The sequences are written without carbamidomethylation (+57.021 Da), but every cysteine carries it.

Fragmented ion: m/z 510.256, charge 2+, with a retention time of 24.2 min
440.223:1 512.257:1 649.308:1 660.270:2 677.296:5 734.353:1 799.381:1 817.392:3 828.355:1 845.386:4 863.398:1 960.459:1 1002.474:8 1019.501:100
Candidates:
1. RENYNPAR, 90%
Modified residues: none; Molecular formula: C42H66N16O14; Calculated monoisotopic mass: 1018.4944 Da; Bond coverage: 4 of 7; Source protein: Vitamin B12 receptor (CCNA_01826, A0A0H3C7I0); Species: Caulobacter vibrioides; Observed mass: 1018.497 Da; Peptide ends: one end was not made by the enzyme; Order taken from the database: N3-N5, P6-A7
Labelled peaks: 734.353 = y(6), 863.398 = y(7), 677.296 = b(5), 845.386 = b(7), 440.223 = y(4)-NH3, 660.270 = b(5)-NH3, 828.355 = b(7)-NH3, 649.308 = a(5), 817.392 = a(7), 1019.501 = prec

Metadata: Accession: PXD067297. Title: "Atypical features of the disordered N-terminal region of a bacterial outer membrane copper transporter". The biological source of the sample is Caulobacter vibrioides NA1000. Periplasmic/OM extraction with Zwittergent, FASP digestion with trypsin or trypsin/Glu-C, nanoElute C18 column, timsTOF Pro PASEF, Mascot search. Recorded for this sample: strain: NA1000; medium: PYE. Cleaved with trypsin. MS instrument: timsTOF Pro.